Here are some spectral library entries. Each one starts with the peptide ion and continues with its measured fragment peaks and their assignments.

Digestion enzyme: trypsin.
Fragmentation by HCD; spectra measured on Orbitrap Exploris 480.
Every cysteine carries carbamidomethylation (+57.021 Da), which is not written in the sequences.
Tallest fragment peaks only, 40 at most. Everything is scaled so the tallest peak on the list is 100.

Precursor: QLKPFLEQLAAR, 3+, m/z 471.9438
101.071 [27] a1 | 102.055 [36] Imm-E | 120.081 [55] Imm-F | 129.102 [76] | 136.075 [57] | 143.118 [12] | 147.113 [22] | 157.133 [17] | 173.128 [12] | 175.119 [47] y1
185.164 [20] | 187.144 [23] | 197.128 [21] | 199.107 [56] | 201.123 [14] | 204.134 [15] | 207.112 [21] | 215.139 [23] | 227.102 [48] | 246.156 [13] y2
251.102 [47] | 317.192 [45] y3 | 341.226 [27] | 356.144 [23] | 430.276 [46] y4 | 465.942 [14] p-H2O+++ | 488.282 [25] | 516.295 [12] | 541.312 [15] y5-NH3 | 558.336 [43] y5
587.350 [38] | 597.340 [28] b5-NH3 | 634.305 [12] | 664.367 [27] | 687.379 [32] y6 | 710.426 [17] b6-NH3 | 716.392 [100] | 726.314 [18] | 845.435 [91] | 870.504 [24]
Assignment confidence: 99%

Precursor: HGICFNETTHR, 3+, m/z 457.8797
101.071 [14] | 102.055 [41] Imm-E | 110.071 [38] Imm-H | 120.081 [53] Imm-F | 129.102 [51] | 130.086 [11] | 136.075 [43] | 143.118 [16] | 147.112 [21] | 175.119 [21] y1
186.123 [20] | 195.088 [12] b2 | 215.102 [10] | 241.081 [10] | 257.160 [11] | 258.143 [18] | 275.172 [14] | 289.139 [16] | 292.130 [13] | 308.171 [11] b3
320.171 [20] | 384.231 [11] | 413.225 [22] y3 | 438.233 [15] | 448.230 [40] | 452.196 [17] | 468.202 [35] b4 | 509.275 [22] | 514.273 [25] y4 | 549.282 [14]
577.272 [100] | 578.283 [62] | 612.838 [11] | 615.266 [14] b5 | 620.313 [12] | 624.298 [83] | 643.314 [14] y5 | 648.309 [88] | 682.363 [25] | 723.367 [35]
Assignment confidence: 99%

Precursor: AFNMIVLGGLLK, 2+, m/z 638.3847
101.070 [15] | 120.080 [52] Imm-F | 129.102 [21] y1-H2O | 136.075 [12] | 147.112 [23] y1 | 185.164 [10] | 187.143 [37] | 191.117 [61] a2 | 215.138 [10] | 218.095 [14] int(NM-CO)
219.112 [32] b2 | 228.134 [9] int(LGG) | 242.148 [8] | 246.089 [12] int(NM) | 260.195 [11] y2 | 262.117 [11] int(FN) | 271.175 [14] | 299.172 [9] | 333.154 [60] b3 | 334.172 [10]
359.173 [10] int(NMI) | 388.197 [11] | 464.193 [16] b4 | 487.321 [31] y5 | 531.818 [9] | 532.240 [11] | 600.406 [41] y6 | 699.473 [100] y7 | 785.433 [10] | 812.556 [71] y8
843.468 [17] | 847.449 [12] | 863.473 [14] | 865.510 [15] | 869.431 [16] | 918.488 [9] | 943.596 [35] y9 | 976.557 [12] | 1035.609 [9] | 1057.638 [45] y10
Assignment confidence: 90%

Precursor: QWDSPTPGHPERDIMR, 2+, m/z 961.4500
105.884 [4] | 105.939 [4] | 105.995 [2] | 106.830 [11] | 106.885 [15] | 106.943 [12] | 175.119 [12] y1 | 419.242 [10] y3 | 534.271 [2] y4 | 604.305 [2] y10++
690.372 [2] y5 | 703.352 [3] y12++ | 738.356 [3] y13-NH3++ | 746.869 [55] y13++ | 748.358 [2] | 804.385 [3] y14++ | 874.892 [1] | 897.439 [2] y15++ | 898.490 [4] | 899.448 [3] y7-NH3
916.458 [1] y7 | 918.456 [2] | 922.921 [3] | 930.439 [2] | 930.927 [3] | 931.430 [4] | 939.439 [5] | 943.529 [4] | 943.936 [7] | 944.438 [14]
952.447 [33] p-H2O++ | 952.943 [100] p-NH3++ | 953.138 [1] | 963.455 [4] | 1190.561 [2] y10-NH3 | 1388.630 [2] b12 | 1503.667 [5] b13 | 1504.655 [5] | 1747.793 [2] b15 | 1748.771 [2]
Assignment confidence: 99%

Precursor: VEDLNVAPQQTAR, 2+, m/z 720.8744
129.102 [75] | 130.086 [13] | 147.112 [37] | 200.139 [12] | 201.123 [20] a2 | 229.117 [25] b2 | 246.181 [32] | 313.224 [10] | 343.160 [11] int(DLN) | 344.144 [38] b3
375.223 [13] | 428.250 [20] | 429.243 [11] | 525.267 [12] | 571.270 [13] b5 | 606.826 [26] | 641.360 [15] | 657.400 [11] | 670.339 [10] b6 | 689.365 [23]
699.402 [50] | 700.375 [97] y6 | 712.387 [23] | 742.407 [32] | 771.409 [100] y7 | 786.417 [12] | 800.450 [39] | 870.477 [30] y8 | 873.448 [13] | 899.517 [12]
967.518 [20] | 984.519 [39] y9 | 1013.561 [24] | 1066.587 [12] | 1128.584 [24] | 1195.628 [27] | 1212.634 [13] y11 | 1241.670 [20] | 1294.703 [10] | 1312.711 [18]
Assignment confidence: 99%